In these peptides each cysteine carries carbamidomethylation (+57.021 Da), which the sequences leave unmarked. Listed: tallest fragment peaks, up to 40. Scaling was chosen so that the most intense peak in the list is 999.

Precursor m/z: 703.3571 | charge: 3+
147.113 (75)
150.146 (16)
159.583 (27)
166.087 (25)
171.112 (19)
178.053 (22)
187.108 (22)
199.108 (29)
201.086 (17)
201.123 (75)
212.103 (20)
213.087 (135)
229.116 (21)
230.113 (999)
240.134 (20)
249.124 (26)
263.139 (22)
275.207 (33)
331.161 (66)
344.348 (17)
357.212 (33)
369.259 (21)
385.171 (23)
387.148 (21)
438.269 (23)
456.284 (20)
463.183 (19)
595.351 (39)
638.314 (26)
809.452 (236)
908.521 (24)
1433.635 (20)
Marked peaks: 230.11 (y2 +PN) | 331.16 (y3 +T) | 229.12 (b2 +EV) | 357.21 (b3 +K) | 456.28 (b4 +V) | 212.10 (y2-H2O) | 213.09 (y2-NH3) | 438.27 (b4-H2O) | 201.12 (a2) | 171.11 (internal PT-CO) | 199.11 (internal PT) | 201.09 (internal AE) | 249.12 (internal FT) | 263.14 (internal YV) | 385.17 (internal PTAD) | 387.15 (internal ADAE)
Candidate: EVKVEKPTADAEAYVFTPN
Chance of being right: 0.90
PTMs: none
Bonds covered: 5 of 18
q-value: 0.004
Protein: Complement C1s subcomponent (C1S, P09871)
Residues: 597-615

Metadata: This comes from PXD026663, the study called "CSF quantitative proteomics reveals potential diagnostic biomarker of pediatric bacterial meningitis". Taxon: Homo sapiens. Sample details: material: cerebrospinal fluid. Protease: trypsin. Source instrument: Q Exactive. The software merged each recognised isotope cluster into one peak at charge 1.